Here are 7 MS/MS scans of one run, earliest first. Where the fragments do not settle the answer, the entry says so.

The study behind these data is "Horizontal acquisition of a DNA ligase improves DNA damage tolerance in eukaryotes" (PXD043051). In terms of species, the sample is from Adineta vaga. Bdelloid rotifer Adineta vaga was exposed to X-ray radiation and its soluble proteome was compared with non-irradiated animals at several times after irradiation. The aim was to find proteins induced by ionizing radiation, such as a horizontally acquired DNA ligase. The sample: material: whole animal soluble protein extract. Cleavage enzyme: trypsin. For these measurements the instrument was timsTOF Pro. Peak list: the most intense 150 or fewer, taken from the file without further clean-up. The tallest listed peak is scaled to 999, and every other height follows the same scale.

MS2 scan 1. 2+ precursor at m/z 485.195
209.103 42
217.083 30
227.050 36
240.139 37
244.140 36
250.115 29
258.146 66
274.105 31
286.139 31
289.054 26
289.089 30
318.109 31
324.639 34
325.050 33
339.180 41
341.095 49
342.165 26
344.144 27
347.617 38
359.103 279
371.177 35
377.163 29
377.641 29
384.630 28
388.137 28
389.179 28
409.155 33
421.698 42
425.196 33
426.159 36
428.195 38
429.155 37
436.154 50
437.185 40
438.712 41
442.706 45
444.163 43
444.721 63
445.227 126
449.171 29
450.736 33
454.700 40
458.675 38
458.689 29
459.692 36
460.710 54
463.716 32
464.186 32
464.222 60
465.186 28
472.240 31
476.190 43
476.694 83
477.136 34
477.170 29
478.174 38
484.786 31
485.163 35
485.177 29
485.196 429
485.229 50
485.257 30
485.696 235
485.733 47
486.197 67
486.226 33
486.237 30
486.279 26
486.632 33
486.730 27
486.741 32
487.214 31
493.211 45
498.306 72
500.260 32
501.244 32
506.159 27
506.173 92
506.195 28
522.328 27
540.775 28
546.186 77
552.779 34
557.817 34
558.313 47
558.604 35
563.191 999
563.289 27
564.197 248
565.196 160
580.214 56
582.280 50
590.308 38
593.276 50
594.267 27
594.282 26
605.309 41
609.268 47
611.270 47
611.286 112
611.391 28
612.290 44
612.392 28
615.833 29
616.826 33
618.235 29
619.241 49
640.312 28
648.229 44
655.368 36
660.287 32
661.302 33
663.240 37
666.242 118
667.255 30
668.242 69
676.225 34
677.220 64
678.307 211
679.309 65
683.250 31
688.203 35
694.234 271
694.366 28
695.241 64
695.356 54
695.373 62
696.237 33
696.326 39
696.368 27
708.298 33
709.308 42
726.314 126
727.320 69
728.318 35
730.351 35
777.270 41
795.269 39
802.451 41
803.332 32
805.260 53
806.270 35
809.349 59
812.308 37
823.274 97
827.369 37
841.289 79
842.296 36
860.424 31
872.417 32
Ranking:
  C[Carbamidomethyl]T[Dehydrated]DFGMEK, probability 0.90
Modified residues: carbamidomethylation on C1 and dehydration on T2
Annotation: 464.22 y4 | 611.29 y5 | 726.31 y6 | 809.35 y7 | 359.10 b3 | 506.17 b4 | 563.19 b5 | 694.23 b6 | 823.27 b7 | 258.15 y2-H2O | 593.28 y5-H2O | 594.27 y5-NH3 | 708.30 y6-H2O | 341.10 b3-H2O | 676.23 b6-H2O | 805.26 b7-H2O | 478.17 a4 | 666.24 a6 | 476.19 parent-H2O²⁺ | 485.20 parent²⁺ | 318.11 GME internal | 485.70 parent²⁺ 13C | 486.20 parent²⁺ 13C2 | 564.20 b5 13C | 565.20 b5 13C2 | 594.28 y5-H2O 13C | 612.29 y5 13C | 695.24 b6 13C | 727.32 y6 13C | 728.32 y6 13C2 | 806.27 b7-H2O 13C

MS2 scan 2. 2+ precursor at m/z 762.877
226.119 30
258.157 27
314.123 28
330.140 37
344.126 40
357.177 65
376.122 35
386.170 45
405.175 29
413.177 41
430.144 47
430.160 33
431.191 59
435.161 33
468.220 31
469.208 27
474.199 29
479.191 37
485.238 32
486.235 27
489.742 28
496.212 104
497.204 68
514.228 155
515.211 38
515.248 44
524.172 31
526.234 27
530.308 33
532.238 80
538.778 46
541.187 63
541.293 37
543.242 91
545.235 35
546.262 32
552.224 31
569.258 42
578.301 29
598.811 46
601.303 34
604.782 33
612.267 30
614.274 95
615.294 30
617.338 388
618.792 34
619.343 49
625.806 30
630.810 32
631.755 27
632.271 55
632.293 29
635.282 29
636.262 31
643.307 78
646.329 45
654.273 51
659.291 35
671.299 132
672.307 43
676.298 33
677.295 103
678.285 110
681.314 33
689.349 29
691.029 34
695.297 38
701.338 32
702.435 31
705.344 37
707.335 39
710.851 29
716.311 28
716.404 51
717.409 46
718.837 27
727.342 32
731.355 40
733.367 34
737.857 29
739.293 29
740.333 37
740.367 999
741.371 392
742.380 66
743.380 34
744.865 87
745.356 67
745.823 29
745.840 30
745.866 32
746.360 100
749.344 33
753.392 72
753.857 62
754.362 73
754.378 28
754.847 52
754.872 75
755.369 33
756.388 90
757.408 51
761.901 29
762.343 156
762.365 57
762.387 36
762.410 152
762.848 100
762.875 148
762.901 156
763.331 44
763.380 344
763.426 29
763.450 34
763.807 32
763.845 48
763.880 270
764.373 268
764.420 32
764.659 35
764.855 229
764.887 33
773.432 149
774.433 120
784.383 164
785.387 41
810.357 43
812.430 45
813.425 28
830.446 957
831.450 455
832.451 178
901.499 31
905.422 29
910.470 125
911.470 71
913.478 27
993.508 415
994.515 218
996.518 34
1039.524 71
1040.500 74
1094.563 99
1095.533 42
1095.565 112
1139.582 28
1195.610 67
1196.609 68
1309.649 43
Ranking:
  SQNTTYGGVSGNAIR, probability 0.99
Modified residues: none
Annotation: 530.31 y5 | 617.34 y6 | 716.40 y7 | 773.43 y8 | 830.45 y9 | 993.51 y10 | 1094.56 y11 | 1195.61 y12 | 1309.65 y13 | 330.14 b3 | 431.19 b4 | 532.24 b5 | 695.30 b6 | 756.39 y8-NH3 | 812.43 y9-H2O | 538.78 y11-H2O²⁺ | 646.33 y13-H2O²⁺ | 710.85 y14-NH3²⁺ | 413.18 b4-H2O | 514.23 b5-H2O | 515.21 b5-NH3 | 677.30 b6-H2O | 678.29 b6-NH3 | 753.86 parent-H2O²⁺ | 754.36 parent-NH3²⁺ | 762.88 parent²⁺ | 717.41 y7 13C | 774.43 y8 13C | 831.45 y9 13C | 832.45 y9 13C2 | 994.52 y10 13C | 1095.57 y11 13C | 1196.61 y12 13C

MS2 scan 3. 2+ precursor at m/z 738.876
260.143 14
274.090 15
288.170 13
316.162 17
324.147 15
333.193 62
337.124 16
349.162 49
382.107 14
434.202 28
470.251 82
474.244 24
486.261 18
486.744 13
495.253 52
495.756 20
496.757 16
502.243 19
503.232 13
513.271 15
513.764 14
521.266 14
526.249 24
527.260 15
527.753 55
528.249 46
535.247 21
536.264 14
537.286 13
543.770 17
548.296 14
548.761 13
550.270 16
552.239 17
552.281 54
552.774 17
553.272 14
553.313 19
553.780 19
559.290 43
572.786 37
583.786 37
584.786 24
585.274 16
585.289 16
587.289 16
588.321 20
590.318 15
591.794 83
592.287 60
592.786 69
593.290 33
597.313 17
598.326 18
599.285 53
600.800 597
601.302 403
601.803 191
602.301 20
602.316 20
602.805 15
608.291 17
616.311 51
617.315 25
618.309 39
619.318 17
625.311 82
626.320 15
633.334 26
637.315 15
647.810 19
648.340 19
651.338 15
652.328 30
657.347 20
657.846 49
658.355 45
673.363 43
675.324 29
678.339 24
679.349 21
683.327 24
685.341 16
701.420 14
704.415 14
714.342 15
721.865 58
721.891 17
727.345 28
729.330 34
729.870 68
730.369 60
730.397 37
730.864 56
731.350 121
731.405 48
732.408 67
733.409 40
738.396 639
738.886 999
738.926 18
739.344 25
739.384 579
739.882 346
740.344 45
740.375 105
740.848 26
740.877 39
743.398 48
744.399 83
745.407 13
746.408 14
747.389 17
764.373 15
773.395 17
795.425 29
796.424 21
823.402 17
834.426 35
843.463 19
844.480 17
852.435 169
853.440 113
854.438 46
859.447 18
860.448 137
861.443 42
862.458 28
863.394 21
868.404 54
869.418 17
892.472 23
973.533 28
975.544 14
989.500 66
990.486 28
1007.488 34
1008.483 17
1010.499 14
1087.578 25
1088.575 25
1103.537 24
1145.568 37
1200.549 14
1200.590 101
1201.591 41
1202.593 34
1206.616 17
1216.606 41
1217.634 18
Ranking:
  MKENIELAEAATR picked at isotope +1, probability 0.90
Modified residues: none
Annotation: 731.41 y7 | 860.45 y8 | 973.53 y9 | 1087.58 y10 | 1216.61 y11 | 260.14 b2 | 503.23 b4 | 616.31 b5 | 1200.59 b11 | 600.80 b11²⁺ | 599.29 b5-NH3 | 727.35 b6-H2O | 591.79 b11-H2O²⁺ | 592.29 b11-NH3²⁺ | 588.32 a5 | 729.87 parent-NH3²⁺ | 592.79 b11-NH3²⁺ 13C | 593.29 b11-NH3²⁺ 13C2 | 601.30 b11²⁺ 13C | 601.80 b11²⁺ 13C2 | 602.30 b11²⁺ 13C3 | 617.32 b5 13C | 730.37 parent-NH3²⁺ 13C | 730.86 parent-NH3²⁺ 13C2 | 732.41 y7 13C | 733.41 y7 13C2 | 1088.58 y10 13C | 1201.59 b11 13C | 1202.59 b11 13C2

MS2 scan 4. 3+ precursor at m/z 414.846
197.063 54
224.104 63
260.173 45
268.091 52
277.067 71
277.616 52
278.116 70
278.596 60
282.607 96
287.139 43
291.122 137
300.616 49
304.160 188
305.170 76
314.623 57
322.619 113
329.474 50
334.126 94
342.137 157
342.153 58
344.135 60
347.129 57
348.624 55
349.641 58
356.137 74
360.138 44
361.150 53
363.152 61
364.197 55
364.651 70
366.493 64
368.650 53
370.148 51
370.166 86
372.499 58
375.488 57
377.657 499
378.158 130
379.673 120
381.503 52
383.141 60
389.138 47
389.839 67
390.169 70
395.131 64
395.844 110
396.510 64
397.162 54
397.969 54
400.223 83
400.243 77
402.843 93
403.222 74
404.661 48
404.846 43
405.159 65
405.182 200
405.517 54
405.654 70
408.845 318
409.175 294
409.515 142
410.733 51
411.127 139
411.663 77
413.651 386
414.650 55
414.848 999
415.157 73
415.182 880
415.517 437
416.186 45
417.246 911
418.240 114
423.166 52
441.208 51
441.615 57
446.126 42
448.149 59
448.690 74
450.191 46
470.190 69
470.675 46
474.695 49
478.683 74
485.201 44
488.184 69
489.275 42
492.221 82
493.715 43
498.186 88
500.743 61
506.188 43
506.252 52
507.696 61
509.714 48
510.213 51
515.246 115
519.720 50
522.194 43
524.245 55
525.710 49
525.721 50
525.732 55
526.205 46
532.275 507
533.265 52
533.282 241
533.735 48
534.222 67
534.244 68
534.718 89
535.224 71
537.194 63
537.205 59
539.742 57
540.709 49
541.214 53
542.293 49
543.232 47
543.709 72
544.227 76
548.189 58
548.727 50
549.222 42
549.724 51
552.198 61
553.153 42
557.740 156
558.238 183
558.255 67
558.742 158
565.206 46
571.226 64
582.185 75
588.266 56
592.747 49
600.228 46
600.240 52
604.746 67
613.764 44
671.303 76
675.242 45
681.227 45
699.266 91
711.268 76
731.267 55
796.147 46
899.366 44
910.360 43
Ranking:
  GAQSSLEDLER and a calcium ion in place of two protons (+37.947 Da), position not fixed by the fragments, probability 0.90
Annotation: 304.16 y2 | 417.25 y3 | 532.28 y4 | 699.27 y5 | 450.19 y7²⁺ | 493.72 y8²⁺ | 329.47 y8³⁺ | 557.74 y9²⁺ | 395.84 y10³⁺ | 711.27 b7 | 287.14 y2-NH3 | 400.22 y3-NH3 | 515.25 y4-NH3 | 485.20 y8-NH3²⁺ | 548.73 y9-H2O²⁺ | 549.22 y9-NH3²⁺ | 408.85 parent-H2O³⁺ | 414.85 parent³⁺ | 415.18 parent³⁺ 13C | 415.52 parent³⁺ 13C2 | 533.28 y4 13C | 549.72 y9-NH3²⁺ 13C | 558.24 y9²⁺ 13C | 558.74 y9²⁺ 13C2

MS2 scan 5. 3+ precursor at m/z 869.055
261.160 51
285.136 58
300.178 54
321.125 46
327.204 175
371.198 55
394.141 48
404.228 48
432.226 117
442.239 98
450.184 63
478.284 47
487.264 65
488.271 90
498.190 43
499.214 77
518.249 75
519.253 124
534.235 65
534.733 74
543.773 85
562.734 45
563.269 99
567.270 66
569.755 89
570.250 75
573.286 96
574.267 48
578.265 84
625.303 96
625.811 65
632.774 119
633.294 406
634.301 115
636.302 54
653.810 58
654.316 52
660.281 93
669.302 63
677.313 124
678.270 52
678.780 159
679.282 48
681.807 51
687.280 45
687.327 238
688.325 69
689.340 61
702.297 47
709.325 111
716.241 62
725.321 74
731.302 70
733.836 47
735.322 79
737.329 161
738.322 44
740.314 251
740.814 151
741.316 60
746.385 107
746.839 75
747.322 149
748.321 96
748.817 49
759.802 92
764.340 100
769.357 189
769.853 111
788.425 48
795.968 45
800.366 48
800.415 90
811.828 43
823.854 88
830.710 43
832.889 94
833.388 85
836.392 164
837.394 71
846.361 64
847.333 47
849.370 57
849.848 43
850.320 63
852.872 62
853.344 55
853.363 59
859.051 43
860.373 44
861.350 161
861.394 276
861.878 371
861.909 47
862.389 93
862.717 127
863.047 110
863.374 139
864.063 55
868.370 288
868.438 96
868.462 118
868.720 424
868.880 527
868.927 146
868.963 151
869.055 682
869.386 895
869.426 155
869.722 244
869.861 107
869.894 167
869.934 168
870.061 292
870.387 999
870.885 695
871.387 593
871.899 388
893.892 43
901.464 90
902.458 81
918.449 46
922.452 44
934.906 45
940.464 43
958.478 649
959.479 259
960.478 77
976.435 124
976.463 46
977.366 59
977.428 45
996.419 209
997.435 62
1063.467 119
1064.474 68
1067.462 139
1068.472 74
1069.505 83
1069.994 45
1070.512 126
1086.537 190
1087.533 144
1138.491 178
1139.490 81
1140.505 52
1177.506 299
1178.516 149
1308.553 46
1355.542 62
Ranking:
  NGGDIH[Oxidation]QVC[Carbamidomethyl]AAC[Carbamidomethyl]GYQGTINMASHK, probability 0.65
  other, probability 0.35
Annotation: 371.20 y3 | 442.24 y4 | 573.29 y5 | 687.33 y6 | 800.42 y7 | 901.46 y8 | 958.48 y9 | 1086.54 y10 | 543.77 y10²⁺ | 625.30 y11²⁺ | 653.81 y12²⁺ | 733.84 y13²⁺ | 769.36 y14²⁺ | 738.32 b7 | 997.44 b9 | 499.21 b9²⁺ | 534.73 b10²⁺ | 678.78 b13²⁺ | 669.30 y6-H2O | 940.46 y9-H2O | 1069.51 y10-NH3 | 725.32 y13-NH3²⁺ | 869.06 parent³⁺ | 654.32 y12²⁺ 13C | 679.28 b13²⁺ 13C | 688.33 y6 13C | 769.85 y14²⁺ 13C | 869.39 parent³⁺ 13C | 869.72 parent³⁺ 13C2 | 959.48 y9 13C | 960.48 y9 13C2 | 1087.53 y10 13C

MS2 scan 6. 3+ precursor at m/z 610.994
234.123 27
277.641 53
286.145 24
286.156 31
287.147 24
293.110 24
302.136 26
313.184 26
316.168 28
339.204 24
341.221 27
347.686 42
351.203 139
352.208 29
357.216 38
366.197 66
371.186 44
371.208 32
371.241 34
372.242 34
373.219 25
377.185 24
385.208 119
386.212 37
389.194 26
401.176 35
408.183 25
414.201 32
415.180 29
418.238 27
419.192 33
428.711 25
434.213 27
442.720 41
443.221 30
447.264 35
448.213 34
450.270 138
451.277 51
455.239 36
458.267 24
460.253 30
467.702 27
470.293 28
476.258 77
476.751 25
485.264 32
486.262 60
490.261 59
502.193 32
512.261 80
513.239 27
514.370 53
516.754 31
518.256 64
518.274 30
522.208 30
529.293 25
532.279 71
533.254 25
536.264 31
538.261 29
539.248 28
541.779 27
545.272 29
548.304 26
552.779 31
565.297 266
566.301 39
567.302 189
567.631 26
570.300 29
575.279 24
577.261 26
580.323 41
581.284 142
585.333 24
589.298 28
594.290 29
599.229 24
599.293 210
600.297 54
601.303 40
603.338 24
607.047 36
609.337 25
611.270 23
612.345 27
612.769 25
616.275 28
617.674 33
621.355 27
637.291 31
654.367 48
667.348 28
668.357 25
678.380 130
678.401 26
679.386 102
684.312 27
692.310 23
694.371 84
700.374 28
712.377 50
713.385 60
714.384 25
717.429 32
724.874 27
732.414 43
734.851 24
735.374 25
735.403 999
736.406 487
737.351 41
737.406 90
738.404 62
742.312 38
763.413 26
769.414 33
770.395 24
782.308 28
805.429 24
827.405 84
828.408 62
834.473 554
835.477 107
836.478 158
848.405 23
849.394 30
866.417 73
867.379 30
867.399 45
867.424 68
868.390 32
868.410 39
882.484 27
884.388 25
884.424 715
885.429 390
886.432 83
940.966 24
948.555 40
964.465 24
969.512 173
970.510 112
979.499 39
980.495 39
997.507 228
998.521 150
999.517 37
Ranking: none found

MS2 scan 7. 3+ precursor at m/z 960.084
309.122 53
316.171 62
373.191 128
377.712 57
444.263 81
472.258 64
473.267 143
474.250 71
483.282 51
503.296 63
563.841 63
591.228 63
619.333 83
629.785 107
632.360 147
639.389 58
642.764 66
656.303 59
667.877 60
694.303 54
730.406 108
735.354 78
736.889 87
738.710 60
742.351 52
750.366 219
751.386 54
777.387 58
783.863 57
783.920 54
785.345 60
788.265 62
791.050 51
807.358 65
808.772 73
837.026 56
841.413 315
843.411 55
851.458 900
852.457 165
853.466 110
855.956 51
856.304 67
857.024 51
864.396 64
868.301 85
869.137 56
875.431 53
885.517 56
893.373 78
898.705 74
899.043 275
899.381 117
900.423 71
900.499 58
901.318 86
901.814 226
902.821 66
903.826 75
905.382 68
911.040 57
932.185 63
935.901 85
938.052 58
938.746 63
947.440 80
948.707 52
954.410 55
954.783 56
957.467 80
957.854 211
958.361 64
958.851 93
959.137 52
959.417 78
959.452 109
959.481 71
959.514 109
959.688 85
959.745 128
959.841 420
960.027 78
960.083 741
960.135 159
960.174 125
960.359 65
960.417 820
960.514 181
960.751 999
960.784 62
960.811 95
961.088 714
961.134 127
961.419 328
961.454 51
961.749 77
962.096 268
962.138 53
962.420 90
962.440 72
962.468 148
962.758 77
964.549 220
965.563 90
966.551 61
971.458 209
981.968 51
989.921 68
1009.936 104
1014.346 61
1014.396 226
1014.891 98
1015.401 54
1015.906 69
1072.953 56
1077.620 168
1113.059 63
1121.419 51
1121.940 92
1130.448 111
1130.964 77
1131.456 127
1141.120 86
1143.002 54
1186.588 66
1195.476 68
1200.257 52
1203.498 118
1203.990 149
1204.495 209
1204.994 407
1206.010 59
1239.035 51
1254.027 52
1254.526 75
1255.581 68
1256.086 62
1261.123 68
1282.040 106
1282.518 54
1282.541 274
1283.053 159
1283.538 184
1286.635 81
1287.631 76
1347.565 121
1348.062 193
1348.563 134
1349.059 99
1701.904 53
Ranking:
  AIMGVFDEGC[Carbamidomethyl]MGM[Oxidation]YNAIIPDELLHK with a calcium ion in place of two protons (+37.947 Da); the site is not settled, probability 0.25
  AIMGVFDEGC[Carbamidomethyl]M[Oxidation]GMYNAIIPDELLHK, carrying a calcium ion in place of two protons (+37.947 Da) at an undetermined site, probability 0.15
  other, probability 0.60
Annotation (best match): 639.39 y5 | 377.71 y6²⁺ | 851.46 y7 | 964.55 y8 | 1077.62 y9 | 1072.95 y18²⁺ | 1282.04 y22²⁺ | 1347.57 y23²⁺ | 316.17 b3 | 373.19 b4 | 472.26 b5 | 619.33 b6 | 1121.94 y19-NH3²⁺ | 1195.48 y20-NH3²⁺ | 444.26 a5 | 954.41 parent-NH3³⁺ | 852.46 y7 13C | 853.47 y7 13C2 | 1282.54 y22²⁺ 13C | 1283.05 y22²⁺ 13C2 | 1348.06 y23²⁺ 13C | 1348.56 y23²⁺ 13C2 | 1349.06 y23²⁺ 13C3